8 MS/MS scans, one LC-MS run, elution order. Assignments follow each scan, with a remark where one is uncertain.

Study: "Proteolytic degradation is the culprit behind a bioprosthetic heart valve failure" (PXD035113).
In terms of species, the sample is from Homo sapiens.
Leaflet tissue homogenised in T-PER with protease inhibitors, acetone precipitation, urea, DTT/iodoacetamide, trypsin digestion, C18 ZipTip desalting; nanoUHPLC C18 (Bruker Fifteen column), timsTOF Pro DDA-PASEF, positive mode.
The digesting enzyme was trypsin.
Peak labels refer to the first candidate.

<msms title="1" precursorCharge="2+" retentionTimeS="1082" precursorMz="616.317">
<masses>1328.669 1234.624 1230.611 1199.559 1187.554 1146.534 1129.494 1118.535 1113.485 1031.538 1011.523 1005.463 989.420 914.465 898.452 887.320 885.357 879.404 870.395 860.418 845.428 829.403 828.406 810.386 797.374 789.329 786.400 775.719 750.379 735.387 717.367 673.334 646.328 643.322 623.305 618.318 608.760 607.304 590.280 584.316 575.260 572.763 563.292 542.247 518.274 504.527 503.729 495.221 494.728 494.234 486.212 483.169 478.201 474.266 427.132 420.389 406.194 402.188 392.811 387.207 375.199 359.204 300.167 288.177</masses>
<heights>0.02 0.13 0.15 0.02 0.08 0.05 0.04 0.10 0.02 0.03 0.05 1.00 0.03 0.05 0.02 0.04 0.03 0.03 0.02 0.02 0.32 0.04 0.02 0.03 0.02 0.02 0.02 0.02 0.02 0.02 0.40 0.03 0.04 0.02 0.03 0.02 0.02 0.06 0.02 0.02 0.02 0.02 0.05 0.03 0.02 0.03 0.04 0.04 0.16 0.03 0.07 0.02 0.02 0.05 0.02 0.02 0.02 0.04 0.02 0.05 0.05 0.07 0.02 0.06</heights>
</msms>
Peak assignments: 359.204 y3, 387.207 b3, 494.234 y9-H2O²⁺, 494.728 y9-NH3²⁺, 563.292 y5, 607.304 precursor-H2O²⁺, 646.328 y6, 717.367 y7, 828.406 y8-NH3, 845.428 y8, 1005.463 y9, 1118.535 y10
Shortlist:
  LIC(+57.02)QAT(-18.01)GFSPR | probable, 90%
Modifications: carbamidomethylation on C3 and dehydration on T6; Formula: C54H86N16O15S

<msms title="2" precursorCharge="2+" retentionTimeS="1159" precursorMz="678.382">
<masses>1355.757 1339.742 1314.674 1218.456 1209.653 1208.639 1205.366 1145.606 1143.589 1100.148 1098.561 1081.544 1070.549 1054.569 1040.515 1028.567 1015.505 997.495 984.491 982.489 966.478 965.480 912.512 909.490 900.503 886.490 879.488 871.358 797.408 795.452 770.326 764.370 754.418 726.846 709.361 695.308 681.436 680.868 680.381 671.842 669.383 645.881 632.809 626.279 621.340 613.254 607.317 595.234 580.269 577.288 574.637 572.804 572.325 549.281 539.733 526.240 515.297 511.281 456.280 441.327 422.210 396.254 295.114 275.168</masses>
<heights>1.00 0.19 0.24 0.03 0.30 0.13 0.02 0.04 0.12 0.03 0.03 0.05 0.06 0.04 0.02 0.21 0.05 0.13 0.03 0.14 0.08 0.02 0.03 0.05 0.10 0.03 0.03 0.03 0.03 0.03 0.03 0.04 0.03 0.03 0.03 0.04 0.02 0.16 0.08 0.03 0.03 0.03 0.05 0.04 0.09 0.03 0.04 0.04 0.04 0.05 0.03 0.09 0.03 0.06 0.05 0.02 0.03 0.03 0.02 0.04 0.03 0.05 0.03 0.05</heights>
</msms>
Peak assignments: 456.280 b4, 669.383 precursor-H2O²⁺, 982.489 b8, 1028.567 y8, 1081.544 b9, 1143.589 y9, 1209.653 b10
Shortlist:
  LVDKFLEDVKK with a sodium ion in place of a proton (+21.982 Da); the site is not settled | probable, 90%

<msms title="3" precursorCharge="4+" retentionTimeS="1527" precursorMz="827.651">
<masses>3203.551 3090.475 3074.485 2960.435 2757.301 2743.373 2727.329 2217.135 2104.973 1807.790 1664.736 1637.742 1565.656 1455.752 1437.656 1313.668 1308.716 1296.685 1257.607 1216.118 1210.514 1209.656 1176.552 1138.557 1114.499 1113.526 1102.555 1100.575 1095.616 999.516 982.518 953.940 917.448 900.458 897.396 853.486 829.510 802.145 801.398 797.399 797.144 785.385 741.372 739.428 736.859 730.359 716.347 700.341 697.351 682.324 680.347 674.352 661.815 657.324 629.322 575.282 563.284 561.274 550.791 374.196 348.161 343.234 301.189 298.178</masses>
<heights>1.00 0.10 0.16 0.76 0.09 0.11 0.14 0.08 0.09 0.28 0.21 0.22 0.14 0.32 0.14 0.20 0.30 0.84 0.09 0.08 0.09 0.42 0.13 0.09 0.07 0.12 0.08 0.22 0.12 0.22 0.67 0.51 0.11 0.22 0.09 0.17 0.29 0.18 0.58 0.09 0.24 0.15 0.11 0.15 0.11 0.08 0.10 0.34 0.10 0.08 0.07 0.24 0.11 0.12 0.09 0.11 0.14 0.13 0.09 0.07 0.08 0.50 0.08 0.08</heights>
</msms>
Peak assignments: -
Shortlist: no reliable match

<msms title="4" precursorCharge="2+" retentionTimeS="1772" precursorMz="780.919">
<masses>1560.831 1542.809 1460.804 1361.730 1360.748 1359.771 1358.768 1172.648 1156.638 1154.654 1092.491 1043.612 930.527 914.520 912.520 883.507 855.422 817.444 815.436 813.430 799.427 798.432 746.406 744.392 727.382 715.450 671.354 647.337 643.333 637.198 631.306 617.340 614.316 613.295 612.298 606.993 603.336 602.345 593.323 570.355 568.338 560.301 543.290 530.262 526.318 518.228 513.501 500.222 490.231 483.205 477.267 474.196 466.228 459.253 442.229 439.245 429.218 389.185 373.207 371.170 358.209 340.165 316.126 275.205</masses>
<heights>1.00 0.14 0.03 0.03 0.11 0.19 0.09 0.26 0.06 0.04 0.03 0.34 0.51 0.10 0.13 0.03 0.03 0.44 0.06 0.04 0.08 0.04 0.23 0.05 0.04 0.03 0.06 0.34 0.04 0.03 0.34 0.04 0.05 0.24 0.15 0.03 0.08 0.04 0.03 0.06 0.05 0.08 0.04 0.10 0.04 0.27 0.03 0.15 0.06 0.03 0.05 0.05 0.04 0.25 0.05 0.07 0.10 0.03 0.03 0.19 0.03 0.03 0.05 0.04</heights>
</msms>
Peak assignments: 358.209 int AKAS, 490.231 a5, 500.222 b5-H2O, 518.228 b5, 744.392 b7, 746.406 y8, 799.427 y9-H2O, 815.436 b8, 817.444 y9, 912.520 y10-H2O, 930.527 y10, 1043.612 y11, 1560.831 precursor
Shortlist:
  LDAMSLLAAKASGELA | probable, 90%
Modifications: none; Formula: C67H117N17O23S

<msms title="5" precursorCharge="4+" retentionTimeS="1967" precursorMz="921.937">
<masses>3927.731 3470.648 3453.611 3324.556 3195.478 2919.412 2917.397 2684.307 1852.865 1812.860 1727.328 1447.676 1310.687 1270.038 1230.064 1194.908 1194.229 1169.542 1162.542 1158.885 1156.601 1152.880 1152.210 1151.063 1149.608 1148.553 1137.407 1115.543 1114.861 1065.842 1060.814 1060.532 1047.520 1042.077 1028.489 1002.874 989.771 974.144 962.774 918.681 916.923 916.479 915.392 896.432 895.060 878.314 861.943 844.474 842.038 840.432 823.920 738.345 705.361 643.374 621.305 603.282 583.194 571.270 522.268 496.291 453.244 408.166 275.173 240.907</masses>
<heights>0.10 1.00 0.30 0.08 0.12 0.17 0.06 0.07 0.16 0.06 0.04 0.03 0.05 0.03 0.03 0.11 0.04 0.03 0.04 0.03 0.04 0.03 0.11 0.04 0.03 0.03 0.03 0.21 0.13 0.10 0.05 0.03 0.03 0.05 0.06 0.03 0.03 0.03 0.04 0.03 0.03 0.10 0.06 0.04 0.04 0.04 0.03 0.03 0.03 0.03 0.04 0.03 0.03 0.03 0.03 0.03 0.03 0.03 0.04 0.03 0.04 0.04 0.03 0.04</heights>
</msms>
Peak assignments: -
Shortlist: unassigned

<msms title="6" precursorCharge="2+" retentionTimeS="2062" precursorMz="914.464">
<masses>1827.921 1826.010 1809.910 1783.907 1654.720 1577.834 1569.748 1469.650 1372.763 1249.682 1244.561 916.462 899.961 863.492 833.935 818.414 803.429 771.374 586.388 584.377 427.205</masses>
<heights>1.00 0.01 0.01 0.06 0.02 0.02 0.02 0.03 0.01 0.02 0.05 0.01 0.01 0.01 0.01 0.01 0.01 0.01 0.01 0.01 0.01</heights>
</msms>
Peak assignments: 584.377 y5, 1244.561 b11, 1249.682 y11, 1577.834 y14, 1827.921 precursor
Shortlist:
  YSAWAESVTNLPQVIK plus a sodium ion in place of a proton (+21.982 Da), site not determined | uncertain, 40%

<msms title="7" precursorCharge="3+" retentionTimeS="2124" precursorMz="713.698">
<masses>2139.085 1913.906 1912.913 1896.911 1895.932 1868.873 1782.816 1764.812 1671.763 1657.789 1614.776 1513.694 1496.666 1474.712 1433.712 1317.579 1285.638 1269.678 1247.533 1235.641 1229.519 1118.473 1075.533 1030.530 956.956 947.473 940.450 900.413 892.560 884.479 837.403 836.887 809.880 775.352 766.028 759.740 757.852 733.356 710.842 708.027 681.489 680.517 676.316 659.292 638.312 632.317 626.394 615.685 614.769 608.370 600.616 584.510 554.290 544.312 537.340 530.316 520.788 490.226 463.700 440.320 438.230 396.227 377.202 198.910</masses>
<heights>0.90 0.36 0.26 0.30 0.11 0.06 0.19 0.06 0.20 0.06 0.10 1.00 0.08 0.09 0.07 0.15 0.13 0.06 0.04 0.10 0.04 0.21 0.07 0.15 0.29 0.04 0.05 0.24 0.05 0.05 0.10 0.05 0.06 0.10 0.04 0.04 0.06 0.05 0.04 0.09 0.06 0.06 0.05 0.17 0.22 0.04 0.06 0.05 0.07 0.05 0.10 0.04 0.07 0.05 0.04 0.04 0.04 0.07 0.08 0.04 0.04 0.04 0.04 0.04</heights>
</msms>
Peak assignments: 396.227 int PVAQ, 490.226 y4, 600.616 y17³⁺, 608.370 b6-H2O, 614.769 y11-H2O²⁺, 626.394 b6, 659.292 y12²⁺, 708.027 precursor-NH3³⁺, 775.352 y7, 900.413 y17²⁺, 956.956 y18²⁺, 1118.473 y10, 1229.519 y11-NH3, 1317.579 y12, 1496.666 y14-NH3, 1513.694 y14, 1671.763 y16, 1782.816 y17-NH3, 1912.913 y18, 1913.906 y18 iso1, 2139.085 precursor
Shortlist:
  ILLQGTPVAQMT(-18.01)EDAVDAER | outside chance, 25%
  ILLQGTPVAQMTE(-18.01)DAVDAER | outside chance, 15%

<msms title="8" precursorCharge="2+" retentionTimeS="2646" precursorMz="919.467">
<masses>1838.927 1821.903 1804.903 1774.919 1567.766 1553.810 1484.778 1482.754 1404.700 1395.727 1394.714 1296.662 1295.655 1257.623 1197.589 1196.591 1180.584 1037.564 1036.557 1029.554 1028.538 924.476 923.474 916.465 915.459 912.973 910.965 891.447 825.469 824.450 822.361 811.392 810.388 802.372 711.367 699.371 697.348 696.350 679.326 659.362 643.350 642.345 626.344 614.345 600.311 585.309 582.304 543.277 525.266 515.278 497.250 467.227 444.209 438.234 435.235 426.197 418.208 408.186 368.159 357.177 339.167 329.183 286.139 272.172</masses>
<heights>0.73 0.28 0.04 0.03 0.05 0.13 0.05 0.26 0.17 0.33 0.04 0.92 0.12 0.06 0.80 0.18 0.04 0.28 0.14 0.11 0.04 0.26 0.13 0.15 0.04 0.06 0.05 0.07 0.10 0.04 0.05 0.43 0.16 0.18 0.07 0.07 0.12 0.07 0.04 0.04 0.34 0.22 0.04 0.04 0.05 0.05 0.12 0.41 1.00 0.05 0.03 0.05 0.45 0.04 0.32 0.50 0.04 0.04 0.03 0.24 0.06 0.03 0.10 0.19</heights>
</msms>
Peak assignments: 329.183 a3, 339.167 b3-H2O, 357.177 b3, 426.197 b4-H2O, 444.209 b4, 811.392 y6, 910.965 precursor-NH3²⁺, 924.476 y7, 1037.564 y8, 1394.714 y11
Shortlist:
  DLQSLEDILH(+57.02)QVENK | outside chance, 20%
  DLQSLEDILHQVE(+57.02)NK | outside chance, 15%